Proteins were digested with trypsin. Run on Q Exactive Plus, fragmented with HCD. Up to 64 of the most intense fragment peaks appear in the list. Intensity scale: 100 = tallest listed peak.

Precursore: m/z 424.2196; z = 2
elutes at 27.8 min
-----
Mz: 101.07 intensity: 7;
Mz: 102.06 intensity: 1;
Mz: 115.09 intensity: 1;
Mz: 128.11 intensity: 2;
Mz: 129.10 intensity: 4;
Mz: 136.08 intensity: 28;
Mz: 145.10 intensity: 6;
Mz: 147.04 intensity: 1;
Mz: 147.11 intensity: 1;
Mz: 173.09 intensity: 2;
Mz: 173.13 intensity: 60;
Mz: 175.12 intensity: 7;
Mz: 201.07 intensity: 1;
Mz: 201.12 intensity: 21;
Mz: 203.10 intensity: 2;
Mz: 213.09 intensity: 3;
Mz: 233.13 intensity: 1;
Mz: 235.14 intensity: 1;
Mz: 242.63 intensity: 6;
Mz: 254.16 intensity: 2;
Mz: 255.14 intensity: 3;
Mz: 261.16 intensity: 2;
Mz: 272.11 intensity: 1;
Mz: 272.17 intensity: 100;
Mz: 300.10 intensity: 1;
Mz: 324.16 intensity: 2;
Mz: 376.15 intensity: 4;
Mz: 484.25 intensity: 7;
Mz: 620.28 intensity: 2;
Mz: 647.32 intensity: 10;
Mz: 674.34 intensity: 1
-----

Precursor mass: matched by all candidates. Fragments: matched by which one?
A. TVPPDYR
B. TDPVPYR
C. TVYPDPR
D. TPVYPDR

(C)

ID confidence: 90%
Ions assigned: 136.08 imm. Y | 173.13 a2 | 175.12 y1 | 201.12 b2 | 213.09 internal PD | 242.63 y4++ | 254.16 y2-H2O | 255.14 y2-NH3 | 272.17 y2 | 324.16 y5++ | 376.15 internal YPD | 484.25 y4 | 647.32 y5